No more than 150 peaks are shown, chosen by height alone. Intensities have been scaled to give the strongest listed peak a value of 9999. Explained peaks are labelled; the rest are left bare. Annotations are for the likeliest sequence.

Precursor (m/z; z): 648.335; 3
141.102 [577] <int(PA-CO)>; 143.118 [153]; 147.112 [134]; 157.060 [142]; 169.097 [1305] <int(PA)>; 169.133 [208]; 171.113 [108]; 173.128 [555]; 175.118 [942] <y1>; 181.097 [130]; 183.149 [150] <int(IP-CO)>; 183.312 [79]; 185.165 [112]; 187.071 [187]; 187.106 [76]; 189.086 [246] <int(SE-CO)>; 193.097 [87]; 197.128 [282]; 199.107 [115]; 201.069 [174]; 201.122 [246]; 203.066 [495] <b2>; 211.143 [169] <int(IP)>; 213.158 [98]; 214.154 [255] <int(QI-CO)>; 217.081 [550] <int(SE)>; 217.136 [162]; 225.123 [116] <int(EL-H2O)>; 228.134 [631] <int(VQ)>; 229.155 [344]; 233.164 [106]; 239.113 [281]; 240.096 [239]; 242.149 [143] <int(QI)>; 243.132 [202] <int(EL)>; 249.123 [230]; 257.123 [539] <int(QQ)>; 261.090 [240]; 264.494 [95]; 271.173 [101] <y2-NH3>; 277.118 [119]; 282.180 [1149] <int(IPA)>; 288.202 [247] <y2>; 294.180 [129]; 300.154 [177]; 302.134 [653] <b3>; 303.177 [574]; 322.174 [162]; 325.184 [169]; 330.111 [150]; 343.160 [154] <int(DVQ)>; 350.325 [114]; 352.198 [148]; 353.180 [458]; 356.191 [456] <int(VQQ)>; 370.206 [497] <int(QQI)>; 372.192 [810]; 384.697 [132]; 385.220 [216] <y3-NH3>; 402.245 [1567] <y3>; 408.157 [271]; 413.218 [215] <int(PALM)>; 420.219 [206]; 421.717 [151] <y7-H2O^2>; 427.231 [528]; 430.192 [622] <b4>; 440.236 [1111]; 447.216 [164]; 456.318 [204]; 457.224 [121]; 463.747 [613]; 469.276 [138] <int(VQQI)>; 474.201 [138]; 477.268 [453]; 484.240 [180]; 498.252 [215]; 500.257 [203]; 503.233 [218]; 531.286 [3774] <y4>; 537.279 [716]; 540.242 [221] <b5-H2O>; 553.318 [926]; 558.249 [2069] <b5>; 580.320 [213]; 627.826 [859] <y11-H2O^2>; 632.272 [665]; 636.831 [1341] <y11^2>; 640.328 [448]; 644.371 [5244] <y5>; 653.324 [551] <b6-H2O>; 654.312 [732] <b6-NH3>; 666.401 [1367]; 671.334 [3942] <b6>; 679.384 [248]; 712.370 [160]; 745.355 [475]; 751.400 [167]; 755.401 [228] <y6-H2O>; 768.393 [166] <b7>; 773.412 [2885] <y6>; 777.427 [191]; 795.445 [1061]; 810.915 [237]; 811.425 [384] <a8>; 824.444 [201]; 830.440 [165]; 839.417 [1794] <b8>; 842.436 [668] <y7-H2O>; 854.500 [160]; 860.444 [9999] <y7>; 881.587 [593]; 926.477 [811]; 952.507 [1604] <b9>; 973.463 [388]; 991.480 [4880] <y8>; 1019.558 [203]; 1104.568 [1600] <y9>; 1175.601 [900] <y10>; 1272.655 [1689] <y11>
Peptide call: SDVQQIPALMSELENLR
Posterior probability: 99%
Modifications: none | Formula: C82H139N23O29S | Share of listed intensity explained: 73% | Observed mass: 1941.983 Da | Stretches of unproven order: S1-D2

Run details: Taxon: Arabidopsis thaliana. The study maps the protein interaction landscape of the plant SnRK1 kinase complex in Arabidopsis. This part holds affinity purification–mass spectrometry runs of GSrhino-tagged SnRK1 subunits and interactors, expressed in cell cultures or seedlings, with some experiments using DSP cross-linking or digitonin. GSrhino tag affinity purification on IgG magnetic beads from total protein extracts (some with DSP cross-linking or digitonin, or TAP), on-bead or in-solution Trypsin/Lys-C digestion, label-free LC-MS/MS on LTQ Orbitrap Velos or Q Exactive. The digesting enzyme was trypsin.